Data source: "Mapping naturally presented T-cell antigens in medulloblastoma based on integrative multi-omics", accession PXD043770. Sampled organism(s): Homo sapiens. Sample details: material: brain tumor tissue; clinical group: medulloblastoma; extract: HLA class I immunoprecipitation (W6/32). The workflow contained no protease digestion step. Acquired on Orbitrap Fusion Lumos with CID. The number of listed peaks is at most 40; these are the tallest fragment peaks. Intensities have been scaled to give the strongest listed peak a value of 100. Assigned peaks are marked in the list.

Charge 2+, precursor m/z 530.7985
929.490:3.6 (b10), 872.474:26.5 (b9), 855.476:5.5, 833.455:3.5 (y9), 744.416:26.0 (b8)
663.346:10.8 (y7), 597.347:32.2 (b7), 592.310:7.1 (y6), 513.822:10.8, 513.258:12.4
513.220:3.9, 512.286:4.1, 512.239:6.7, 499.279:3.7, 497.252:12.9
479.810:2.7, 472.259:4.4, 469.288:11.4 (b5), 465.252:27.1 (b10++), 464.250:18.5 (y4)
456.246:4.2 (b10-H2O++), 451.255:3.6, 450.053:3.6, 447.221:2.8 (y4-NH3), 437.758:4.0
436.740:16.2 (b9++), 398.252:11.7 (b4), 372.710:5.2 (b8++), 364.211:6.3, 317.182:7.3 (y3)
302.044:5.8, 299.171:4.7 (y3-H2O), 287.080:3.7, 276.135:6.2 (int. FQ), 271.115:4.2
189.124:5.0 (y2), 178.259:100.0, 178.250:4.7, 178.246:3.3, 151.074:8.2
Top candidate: ARVAAGAFQGL (prob. 0.99)
Mods: none; Formula: C47H77N15O13; Precursor mass error: -0.1 ppm; Explained intensity: 52%; Cleavages seen: 7 of 10; Taxon: Homo sapiens; Stretches of unproven order: A1-R2, V3-A4, G6-A7